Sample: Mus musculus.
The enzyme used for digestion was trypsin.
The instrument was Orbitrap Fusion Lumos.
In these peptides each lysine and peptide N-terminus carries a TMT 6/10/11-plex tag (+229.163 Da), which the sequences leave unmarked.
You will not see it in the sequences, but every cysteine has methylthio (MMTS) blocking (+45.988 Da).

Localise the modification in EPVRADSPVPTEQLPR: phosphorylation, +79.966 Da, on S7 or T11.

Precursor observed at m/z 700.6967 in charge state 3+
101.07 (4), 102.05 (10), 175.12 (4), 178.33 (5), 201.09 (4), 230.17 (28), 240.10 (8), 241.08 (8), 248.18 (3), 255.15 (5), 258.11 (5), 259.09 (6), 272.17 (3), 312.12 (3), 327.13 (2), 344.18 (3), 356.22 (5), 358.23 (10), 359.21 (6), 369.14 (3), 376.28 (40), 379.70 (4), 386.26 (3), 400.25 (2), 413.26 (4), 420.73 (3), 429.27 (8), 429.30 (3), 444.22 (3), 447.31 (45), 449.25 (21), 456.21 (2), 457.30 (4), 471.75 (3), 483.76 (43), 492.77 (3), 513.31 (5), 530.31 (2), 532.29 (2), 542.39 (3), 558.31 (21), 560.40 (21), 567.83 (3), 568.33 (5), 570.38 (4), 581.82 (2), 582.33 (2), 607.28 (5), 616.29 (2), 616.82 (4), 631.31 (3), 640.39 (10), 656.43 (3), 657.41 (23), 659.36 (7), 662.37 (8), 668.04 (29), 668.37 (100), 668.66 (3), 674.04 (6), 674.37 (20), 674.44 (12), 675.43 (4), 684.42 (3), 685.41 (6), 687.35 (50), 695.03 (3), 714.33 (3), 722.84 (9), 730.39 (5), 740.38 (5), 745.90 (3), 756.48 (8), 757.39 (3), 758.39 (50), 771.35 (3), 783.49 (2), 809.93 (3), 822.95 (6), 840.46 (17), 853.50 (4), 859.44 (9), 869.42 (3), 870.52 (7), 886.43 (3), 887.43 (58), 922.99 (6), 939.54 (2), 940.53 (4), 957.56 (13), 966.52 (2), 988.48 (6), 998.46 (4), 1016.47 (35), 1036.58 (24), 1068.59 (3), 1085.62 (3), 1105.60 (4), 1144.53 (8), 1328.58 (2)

The modification is assigned to S7: EPVRADS[+79.9663]PVPTEQLPR. S7 accounts for y7++ at 420.73, y7+ at 840.46 and y9+ at 1036.58, which T11 cannot do.

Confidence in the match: firm
Assigned peaks: y1+ +R at 175.12, y2+ +P at 272.17, y4+ +QL at 513.31, y7+ +PTE at 840.46, y7++ at 420.73, y9+ +PV at 1036.58, b1+ +E at 359.21, b4++ +PVR at 356.22, b6++ +AD at 449.25, y2-NH3+ at 255.15, y10-H3PO4+ at 1105.60, b7-H3PO4+ at 966.52, b7-H3PO4++ at 483.76, b8-NH3+ at 1144.53, b8-H3PO4++ at 532.29, b9-H3PO4++ at 581.82, precursor-H3PO4+++ at 668.04, precursor-NH3+++ at 695.03, Imm-Q at 101.07, Imm-E at 102.05, cleaved tag at 230.17, b9-H3PO4++ 13C at 582.33